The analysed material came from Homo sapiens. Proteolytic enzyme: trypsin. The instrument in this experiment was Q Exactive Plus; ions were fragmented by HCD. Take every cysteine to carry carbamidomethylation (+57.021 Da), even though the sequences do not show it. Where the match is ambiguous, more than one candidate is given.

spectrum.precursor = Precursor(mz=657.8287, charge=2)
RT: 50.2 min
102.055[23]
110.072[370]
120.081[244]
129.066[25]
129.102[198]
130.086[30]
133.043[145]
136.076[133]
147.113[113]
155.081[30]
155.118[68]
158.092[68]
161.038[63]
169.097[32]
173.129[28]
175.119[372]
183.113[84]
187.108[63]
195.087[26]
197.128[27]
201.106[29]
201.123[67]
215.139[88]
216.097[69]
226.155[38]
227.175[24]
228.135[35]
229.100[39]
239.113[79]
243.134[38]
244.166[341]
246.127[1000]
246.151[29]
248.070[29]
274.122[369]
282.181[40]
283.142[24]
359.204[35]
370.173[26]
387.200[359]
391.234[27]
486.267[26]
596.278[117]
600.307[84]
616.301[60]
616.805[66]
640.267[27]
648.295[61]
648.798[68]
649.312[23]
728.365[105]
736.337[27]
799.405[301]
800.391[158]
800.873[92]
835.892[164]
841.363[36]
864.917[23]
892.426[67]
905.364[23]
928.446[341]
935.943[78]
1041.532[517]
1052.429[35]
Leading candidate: CILEAQNVPDR (confident, 99%)
Monoisotopic mass: 1313.6398 Da
Mass error: +2.3 ppm
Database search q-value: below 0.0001
Species: Homo sapiens
Residues whose order the peaks leave open: C1-I2, L3-E4, P9-D10
Matched peaks:
246.13  a2
1041.53  y9
175.12  y1
274.12  b2
928.45  b8
799.41  y7
133.04  a1
728.37  y6
215.14  internal LE-CO
600.31  y5
158.09  y1-NH3
243.13  internal LE
197.13  internal VP
370.17  y3-NH3
486.27  y4
227.18  internal IL
102.06  E immonium
649.31  precursor-NH3²⁺